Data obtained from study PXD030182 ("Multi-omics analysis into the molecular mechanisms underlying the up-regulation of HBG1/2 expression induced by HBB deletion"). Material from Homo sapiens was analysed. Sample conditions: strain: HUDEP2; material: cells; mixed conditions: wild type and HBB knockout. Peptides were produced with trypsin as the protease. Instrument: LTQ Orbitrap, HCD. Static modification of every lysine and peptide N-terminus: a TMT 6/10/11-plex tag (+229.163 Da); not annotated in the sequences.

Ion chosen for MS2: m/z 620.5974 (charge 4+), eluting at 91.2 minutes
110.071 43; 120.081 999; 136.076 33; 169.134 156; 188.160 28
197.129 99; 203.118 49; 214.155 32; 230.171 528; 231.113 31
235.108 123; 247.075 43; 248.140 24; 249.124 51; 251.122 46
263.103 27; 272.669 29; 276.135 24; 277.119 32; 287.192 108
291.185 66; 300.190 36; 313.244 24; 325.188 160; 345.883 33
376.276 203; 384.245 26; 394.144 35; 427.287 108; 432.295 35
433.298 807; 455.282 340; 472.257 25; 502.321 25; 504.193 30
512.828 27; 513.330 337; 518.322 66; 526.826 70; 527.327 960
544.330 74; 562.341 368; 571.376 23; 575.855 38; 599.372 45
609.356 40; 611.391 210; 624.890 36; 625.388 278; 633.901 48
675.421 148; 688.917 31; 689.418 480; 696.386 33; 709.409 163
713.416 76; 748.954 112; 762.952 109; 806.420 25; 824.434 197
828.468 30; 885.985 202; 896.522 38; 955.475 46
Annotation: 120.08 (immonium F) | 169.13 (internal PV-CO) | 197.13 (internal PV) | 230.17 (cleaved tag) | 235.11 (internal DF-CO) | 247.08 (internal MD) | 248.14 (internal QF-CO) | 249.12 (internal FE-CO) | 263.10 (internal DF) | 272.67 (y3-H2O^2+) | 276.14 (internal QF) | 277.12 (internal FE) | 287.19 (b1) | 325.19 (internal PVQ) | 376.28 (y1) | 384.25 (b2) | 394.14 (internal FMD) | 427.29 (a3) | 433.30 (y2) | 455.28 (b3) | 472.26 (internal PVQF) | 502.32 (internal GSK) | 518.32 (b7-H2O^2+) | 527.33 (b7^2+) | 544.33 (y3-H2O) | 562.34 (y3) | 575.86 (b8^2+) | 599.37 (internal PGSK) | 609.36 (b5) | 625.39 (b9^2+) | 689.42 (b10^2+) | 696.39 (b6) | 709.41 (y4) | 762.95 (b11^2+) | 806.42 (y5-H2O) | 824.43 (y5) | 828.47 (b12^2+) | 885.99 (b13^2+) | 955.48 (y6)
Proposed peptide: GPAPGSKPVQFMDFEGK [near certain, 99%]
Modified residues: only the fixed ones
Calculated mass: 2478.3550 Da
Matched intensity: 81%
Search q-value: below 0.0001
Source protein: Sodium-coupled neutral amino acid transporter 5 (SLC38A5, Q8WUX1)
Position in protein: 31-47
Protein's organism: Homo sapiens